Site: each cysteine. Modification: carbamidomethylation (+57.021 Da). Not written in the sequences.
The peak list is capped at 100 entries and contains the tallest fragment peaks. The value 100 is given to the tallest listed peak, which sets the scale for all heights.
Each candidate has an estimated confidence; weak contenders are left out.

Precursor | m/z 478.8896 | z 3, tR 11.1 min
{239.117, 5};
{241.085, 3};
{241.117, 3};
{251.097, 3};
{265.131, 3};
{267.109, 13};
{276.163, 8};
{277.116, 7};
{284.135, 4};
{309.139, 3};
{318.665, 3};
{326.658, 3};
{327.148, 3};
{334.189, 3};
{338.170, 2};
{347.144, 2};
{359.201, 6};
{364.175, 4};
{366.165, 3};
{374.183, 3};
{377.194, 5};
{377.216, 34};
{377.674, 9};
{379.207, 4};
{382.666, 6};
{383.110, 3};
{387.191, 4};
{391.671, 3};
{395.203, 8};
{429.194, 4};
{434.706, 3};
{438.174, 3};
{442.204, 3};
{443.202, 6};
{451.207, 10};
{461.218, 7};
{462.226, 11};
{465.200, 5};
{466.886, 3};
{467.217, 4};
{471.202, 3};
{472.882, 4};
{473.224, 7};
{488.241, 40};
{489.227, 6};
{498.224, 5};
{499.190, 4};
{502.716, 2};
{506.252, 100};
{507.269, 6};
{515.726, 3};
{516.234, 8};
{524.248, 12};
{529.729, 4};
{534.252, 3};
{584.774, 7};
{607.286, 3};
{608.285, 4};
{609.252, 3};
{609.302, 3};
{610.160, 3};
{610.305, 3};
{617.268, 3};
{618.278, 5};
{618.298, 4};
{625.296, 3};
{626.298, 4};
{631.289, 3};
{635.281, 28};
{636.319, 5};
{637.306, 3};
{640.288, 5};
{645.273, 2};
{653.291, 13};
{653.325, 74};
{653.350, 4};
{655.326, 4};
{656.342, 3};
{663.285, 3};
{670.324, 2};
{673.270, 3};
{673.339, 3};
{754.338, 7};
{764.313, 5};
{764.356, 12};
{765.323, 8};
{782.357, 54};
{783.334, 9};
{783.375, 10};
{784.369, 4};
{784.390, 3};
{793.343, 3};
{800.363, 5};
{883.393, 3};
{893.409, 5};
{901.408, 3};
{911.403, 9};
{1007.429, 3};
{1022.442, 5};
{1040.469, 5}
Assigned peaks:
m/z 239.117: a2
m/z 267.109: b2
m/z 276.163: y2
m/z 277.116: EF internal
m/z 327.148: b5^2+
m/z 359.201: y3-H2O
m/z 377.194: b3-H2O
m/z 377.216: y3
m/z 382.666: b6-H2O^2+
m/z 391.671: b6^2+
m/z 395.203: b3
m/z 465.200: b7^2+
m/z 472.882: precursor-H2O^3+
m/z 488.241: y4-H2O
m/z 489.227: y4-NH3
m/z 506.252: y4
m/z 516.234: EKEE internal
m/z 524.248: b4
m/z 529.729: b8^2+
m/z 584.774: y9^2+
m/z 625.296: a5
m/z 635.281: b5-H2O
m/z 640.288: y10-H2O^2+
m/z 653.291: b5
m/z 653.325: y5
m/z 764.313: b6-H2O
m/z 764.356: y6-H2O
m/z 782.357: y6
m/z 893.409: y7-H2O
m/z 911.403: y7
m/z 1022.442: y8-H2O
m/z 1040.469: y8
Rank 1: HEKEEEFETTR
Posterior probability: 0.99
PTMs: none | Elemental formula: C60H91N17O24 | Theoretical neutral mass: 1433.6423 Da | Mass error: +3.3 ppm | Share of listed intensity explained: 65% | Bonds covered: 8 of 10 | Precursor neutral mass: 1433.647 Da

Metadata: The sample was sourced from Adineta vaga. Conditions of this sample: material: whole animal soluble protein extract. For digestion, trypsin was used. The spectra were recorded on timsTOF Pro.